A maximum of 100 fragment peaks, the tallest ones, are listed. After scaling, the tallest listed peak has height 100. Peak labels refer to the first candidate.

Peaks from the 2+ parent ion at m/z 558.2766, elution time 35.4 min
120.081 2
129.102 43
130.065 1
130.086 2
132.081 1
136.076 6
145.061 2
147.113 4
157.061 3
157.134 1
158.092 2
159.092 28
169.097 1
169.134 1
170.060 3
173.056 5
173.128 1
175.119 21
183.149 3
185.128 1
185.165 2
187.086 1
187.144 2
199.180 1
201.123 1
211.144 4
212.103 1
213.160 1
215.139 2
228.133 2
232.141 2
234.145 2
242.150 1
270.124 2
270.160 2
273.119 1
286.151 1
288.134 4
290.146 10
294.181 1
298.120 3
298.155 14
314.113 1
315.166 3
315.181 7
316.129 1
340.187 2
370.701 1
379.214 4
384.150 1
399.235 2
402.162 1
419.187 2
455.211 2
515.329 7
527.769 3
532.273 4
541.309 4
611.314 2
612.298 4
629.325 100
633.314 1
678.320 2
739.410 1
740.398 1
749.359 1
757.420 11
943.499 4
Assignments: 175.12 -> y1 +R | 290.15 -> y2 +D | 419.19 -> y3 +E | 532.27 -> y4 +L | 629.33 -> y5 +P | 315.17 -> y5²⁺ | 757.42 -> y6 +K | 379.21 -> y6²⁺ | 943.50 -> y7 +W | 173.06 -> b1 +[Carbamyl]-E | 158.09 -> y1-NH3 | 273.12 -> y2-NH3 | 402.16 -> y3-NH3 | 611.31 -> y5-H2O | 612.30 -> y5-NH3 | 739.41 -> y6-H2O | 740.40 -> y6-NH3 | 370.70 -> y6-NH3²⁺ | 145.06 -> a1 | 183.15 -> internal PL-CO | 211.14 -> internal PL | 315.18 -> internal WK | 340.19 -> internal PLE | 455.21 -> internal PLED | 159.09 -> imm(W)
Candidates:
1. [Carbamyl]-EWKPLEDR: 99%
Modified residues: carbamylation on the N-terminus; Formula: C49H74N14O16; Mass error: -1.9 ppm; Intensity explained: 62%; Cleavages seen: 7 of 7; Taxon: Homo sapiens

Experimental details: In terms of species, the sample is from Homo sapiens. Conditions of this sample: clinical group: histologically normal; time: adult; material: monocytes; extract: basic reversed-phase peptide fractionation; method: basic reversed-phase fractionation, LTQ Orbitrap Elite; fraction: 24. The sample was digested using trypsin. Peptide fragmentation: HCD.